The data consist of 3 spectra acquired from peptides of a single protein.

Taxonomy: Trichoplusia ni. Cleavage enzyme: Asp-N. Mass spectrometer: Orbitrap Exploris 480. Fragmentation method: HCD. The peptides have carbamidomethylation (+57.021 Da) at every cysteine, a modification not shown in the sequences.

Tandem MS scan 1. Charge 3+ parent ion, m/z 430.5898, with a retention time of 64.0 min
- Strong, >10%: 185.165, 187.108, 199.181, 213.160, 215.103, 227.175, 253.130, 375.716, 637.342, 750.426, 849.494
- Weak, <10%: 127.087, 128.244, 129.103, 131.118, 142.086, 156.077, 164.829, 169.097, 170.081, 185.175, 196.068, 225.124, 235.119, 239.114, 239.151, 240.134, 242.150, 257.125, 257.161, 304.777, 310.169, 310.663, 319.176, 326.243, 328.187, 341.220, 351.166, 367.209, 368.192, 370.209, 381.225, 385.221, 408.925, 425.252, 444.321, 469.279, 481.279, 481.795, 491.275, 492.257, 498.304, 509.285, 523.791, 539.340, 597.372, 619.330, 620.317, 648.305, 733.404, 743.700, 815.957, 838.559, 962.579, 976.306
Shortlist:
* DVIIVLQQKPH: high
Fragment annotation:
156.077 → y1
185.165 → VI-CO internal
187.108 → a2
199.181 → II-CO internal
213.160 → VI internal
215.103 → b2
227.175 → II internal
235.119 → y2-H2O
242.150 → LQ internal
253.130 → y2
257.125 → QQ internal
257.161 → QK internal
310.663 → y5-NH3^2
319.176 → y5^2
326.243 → VII internal
328.187 → b3
341.220 → VLQ internal
370.209 → LQQ internal
375.716 → y6^2
381.225 → y3
385.221 → QQK internal
425.252 → y7^2
469.279 → VLQQ internal
481.795 → y8^2
491.275 → y4-H2O
492.257 → y4-NH3
498.304 → LQQK internal
509.285 → y4
620.317 → y5-NH3
637.342 → y5
733.404 → y6-NH3
750.426 → y6
849.494 → y7
962.579 → y8

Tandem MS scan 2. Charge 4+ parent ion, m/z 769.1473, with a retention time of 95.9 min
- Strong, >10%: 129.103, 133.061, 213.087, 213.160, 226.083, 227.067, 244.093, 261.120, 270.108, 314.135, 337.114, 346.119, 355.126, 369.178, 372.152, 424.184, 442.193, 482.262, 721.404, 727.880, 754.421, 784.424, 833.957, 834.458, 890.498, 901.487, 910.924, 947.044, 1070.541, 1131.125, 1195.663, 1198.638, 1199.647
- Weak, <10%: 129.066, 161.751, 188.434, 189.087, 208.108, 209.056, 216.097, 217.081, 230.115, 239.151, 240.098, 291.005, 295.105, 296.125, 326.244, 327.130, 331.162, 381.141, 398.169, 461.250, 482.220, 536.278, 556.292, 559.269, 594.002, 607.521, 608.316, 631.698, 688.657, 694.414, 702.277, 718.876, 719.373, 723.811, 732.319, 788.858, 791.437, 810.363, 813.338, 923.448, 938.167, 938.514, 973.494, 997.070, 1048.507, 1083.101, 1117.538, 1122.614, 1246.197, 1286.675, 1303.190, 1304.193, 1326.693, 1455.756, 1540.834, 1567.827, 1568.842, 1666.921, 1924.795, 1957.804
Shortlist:
* DQQPDTQPGDVIIVLQQKPHDIFQRTG: high
Fragment annotation:
189.087 → DT-CO internal
213.087 → PD internal
213.160 → VI internal
216.097 → a2
217.081 → DT internal
226.083 → b2-H2O
227.067 → b2-NH3
230.115 → TQ internal
244.093 → b2
270.108 → PGD internal
296.125 → PDT-H2O internal
314.135 → PDT internal
326.244 → VII internal
355.126 → b3-NH3
369.178 → PGDV internal
372.152 → b3
398.169 → QPGD internal
442.193 → QPDT internal
461.250 → y4
482.262 → PGDVI internal
594.002 → y15^3
608.316 → y5
631.698 → y16^3
718.876 → y12-H2O^2
719.373 → y12-NH3^2
721.404 → y6
727.880 → y12^2
754.421 → y20^3
784.424 → y13^2
813.338 → b7
833.957 → y14^2
834.458 → y14^2 iso1
890.498 → y15^2
901.487 → y24^3
947.044 → y16^2
973.494 → y8
1070.541 → y9
1122.614 → y20-NH3^2
1131.125 → y20^2
1198.638 → y10
1199.647 → y10 iso1
1303.190 → y23^2
1326.693 → y11
1567.827 → y13
1568.842 → y13 iso1
1666.921 → y14

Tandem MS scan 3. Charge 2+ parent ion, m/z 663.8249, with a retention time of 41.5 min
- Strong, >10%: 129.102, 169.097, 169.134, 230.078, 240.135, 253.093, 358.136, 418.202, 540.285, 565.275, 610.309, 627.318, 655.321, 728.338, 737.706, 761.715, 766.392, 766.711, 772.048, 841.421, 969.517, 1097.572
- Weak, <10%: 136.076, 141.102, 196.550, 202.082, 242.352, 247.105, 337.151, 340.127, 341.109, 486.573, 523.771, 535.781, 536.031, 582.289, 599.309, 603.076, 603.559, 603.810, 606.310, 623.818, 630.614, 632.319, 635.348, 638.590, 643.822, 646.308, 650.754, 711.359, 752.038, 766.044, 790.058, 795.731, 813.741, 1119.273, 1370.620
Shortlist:
* DNQKIYFRGEG: high
Fragment annotation:
136.076 → immonium Y
202.082 → a2
230.078 → b2
340.127 → b3-H2O
341.109 → b3-NH3
358.136 → b3
418.202 → y4
540.285 → y9-H2O^2
565.275 → y5
582.289 → b5-NH3
599.309 → b5
606.310 → y10^2
655.321 → prec-NH3^2
728.338 → y6
841.421 → y7
969.517 → y8
1097.572 → y9

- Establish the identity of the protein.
  DnaJ homolog subfamily A member 2-like (LOC113501015, A0A7E5WAV9).

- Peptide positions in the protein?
  DNQKIYFRGEG (221-231), DQQPDTQPGDVIIVLQQKPHDIFQRTG (232-258), DVIIVLQQKPH (241-251).

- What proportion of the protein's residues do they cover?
  In residues: 38 of 403, or 9%.